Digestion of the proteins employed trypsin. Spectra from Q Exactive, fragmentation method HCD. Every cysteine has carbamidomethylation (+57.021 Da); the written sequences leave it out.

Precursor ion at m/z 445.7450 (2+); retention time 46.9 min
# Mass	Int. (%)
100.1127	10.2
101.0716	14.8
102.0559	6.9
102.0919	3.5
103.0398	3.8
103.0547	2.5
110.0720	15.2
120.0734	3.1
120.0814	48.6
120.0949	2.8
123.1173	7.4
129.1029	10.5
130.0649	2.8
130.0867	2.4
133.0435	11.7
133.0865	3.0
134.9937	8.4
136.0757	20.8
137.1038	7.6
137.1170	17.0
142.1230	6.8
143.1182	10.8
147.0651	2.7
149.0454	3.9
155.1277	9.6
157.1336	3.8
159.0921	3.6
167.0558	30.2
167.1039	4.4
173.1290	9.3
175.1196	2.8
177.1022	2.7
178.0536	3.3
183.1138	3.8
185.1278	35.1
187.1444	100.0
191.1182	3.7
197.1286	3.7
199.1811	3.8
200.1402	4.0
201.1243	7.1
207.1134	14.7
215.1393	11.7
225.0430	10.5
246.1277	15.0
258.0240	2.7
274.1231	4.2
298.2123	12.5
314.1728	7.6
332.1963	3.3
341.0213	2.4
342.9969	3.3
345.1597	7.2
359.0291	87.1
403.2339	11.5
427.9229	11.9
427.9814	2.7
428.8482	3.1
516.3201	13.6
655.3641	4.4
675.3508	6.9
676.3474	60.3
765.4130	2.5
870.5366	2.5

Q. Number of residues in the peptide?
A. Residue count: 7.

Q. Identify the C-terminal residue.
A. Arginine (R)

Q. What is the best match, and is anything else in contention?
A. TICLAFR[Label:13C(6)15N(4)], very high, 99%

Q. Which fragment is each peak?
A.
| m/z | ion |
|---|---|
| 185.1278 | y1+ |
| 332.1963 | y2+ |
| 403.2339 | y3+ |
| 516.3201 | y4+ |
| 676.3474 | y5+ |
| 215.1393 | b2+ |
| 197.1286 | b2-H2O+ |
| 187.1444 | a2+ |
| 345.1597 | internal CLA |
| 120.0814 | imm. F |
| 133.0435 | imm. C(cam) |

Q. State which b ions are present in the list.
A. b2.

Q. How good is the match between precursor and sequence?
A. The m/z should be 445.7432 in theory, so the error is +3.9 ppm.